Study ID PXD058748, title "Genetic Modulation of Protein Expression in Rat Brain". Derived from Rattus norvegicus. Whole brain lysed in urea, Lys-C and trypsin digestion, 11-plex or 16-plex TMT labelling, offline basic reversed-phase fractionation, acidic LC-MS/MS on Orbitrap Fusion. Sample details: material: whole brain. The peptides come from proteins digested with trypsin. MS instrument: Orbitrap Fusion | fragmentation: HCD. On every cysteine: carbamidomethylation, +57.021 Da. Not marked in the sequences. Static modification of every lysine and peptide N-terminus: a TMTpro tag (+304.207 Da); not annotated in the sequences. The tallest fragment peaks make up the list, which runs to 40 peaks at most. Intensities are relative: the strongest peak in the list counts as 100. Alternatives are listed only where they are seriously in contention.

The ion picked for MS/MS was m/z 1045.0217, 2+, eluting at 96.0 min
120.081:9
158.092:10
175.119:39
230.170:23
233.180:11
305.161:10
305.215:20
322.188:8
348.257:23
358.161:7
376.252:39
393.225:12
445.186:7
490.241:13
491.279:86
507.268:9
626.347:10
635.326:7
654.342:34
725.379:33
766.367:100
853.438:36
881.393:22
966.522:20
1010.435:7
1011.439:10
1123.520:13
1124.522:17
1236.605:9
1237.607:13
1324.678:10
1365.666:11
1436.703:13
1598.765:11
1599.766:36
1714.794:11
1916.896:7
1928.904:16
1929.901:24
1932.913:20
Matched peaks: imm. F (120.08), y1-NH3 (158.09), y1 (175.12), y2-NH3 (305.16), intact tag (305.22), y2 (322.19), a1 (348.26), internal LED (358.16), b1 (376.25), y3 (393.23), internal MQNA (445.19), y4-NH3 (490.24), b2 (491.28), y4 (507.27), a3 (626.35), y5 (635.33), b3 (654.34), b4 (725.38), y6 (766.37), b5 (853.44), y7 (881.39), b6 (966.52), y8 (1010.44), y9 (1123.52), y9 M+1 (1124.52), y10 (1236.61), y10 M+1 (1237.61), b10-H2O (1436.70), y13 (1598.77)
Rank 1: ADYAQLLEDMQNAFR
Estimated confidence: firm, 99%
Monoisotopic mass: 2088.0271 Da | Precursor error: +0.8 ppm | Cleavages seen: 14 of 14 | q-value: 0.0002 | Source protein: V-type proton ATPase catalytic subunit A (Atp6v1a, A0A1W2Q641) | Location: 645-659 | Neutral mass: 2088.029 Da | Order not shown by the fragments: none